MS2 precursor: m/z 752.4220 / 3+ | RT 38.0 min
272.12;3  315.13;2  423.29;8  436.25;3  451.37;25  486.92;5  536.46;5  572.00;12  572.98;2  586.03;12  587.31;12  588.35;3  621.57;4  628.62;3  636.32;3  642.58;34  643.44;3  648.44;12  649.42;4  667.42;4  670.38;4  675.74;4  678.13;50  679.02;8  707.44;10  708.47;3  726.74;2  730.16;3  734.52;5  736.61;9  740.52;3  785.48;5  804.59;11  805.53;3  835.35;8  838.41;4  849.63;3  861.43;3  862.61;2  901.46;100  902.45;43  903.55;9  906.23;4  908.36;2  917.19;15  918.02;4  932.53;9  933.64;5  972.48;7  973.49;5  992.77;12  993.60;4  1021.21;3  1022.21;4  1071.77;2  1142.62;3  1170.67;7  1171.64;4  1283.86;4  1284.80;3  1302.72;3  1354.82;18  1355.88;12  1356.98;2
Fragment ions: 272.12 is y2, 423.29 is b4, 451.37 is y8++, 572.00 is y11++, 586.03 is b13++, 587.31 is y5, 588.35 is y5 M+1, 642.58 is b14++, 648.44 is b7, 649.42 is b7 M+1, 678.13 is b15++, 707.44 is y14++, 804.59 is y16++, 901.46 is y8, 902.45 is y8 M+1, 917.19 is y19++, 972.48 is y9, 992.77 is b21++, 1022.21 is y21++, 1071.77 is y22++, 1142.62 is y11, 1170.67 is b13, 1171.64 is b13 M+1, 1283.86 is b14, 1284.80 is b14 M+1, 1354.82 is b15, 1355.88 is b15 M+1
Rank 1: LVPIPGAPPSLAGLAPGC(cam)PFAPR
P(correct): 0.99
PTMs: carbamidomethylation on C18 | Molecular formula: C105H167N27O26S | Calculated monoisotopic mass: 2254.2296 Da | Protein match: Oligopeptide transport ATP-binding protein OppD (oppD, P9WQJ5) | Protein's organism: Mycobacterium tuberculosis | Neutral mass: 2254.244 Da | Order taken from the database: P3-I4, P5-A7, S10-A12, P16-C18, P19-A21, P22-R23

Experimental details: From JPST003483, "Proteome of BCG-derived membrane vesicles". The origin of the sample is Mycobacterium tuberculosis variant bovis BCG. The sample: strain: BCG; material: membrane vesicles; extract: SDS-PAGE in-gel tryptic digest. Peptides were produced with trypsin as the protease. Instrument for these spectra: LTQ Orbitrap Velos Pro. Fragment masses are of low resolution, good to about 0.5 m/z.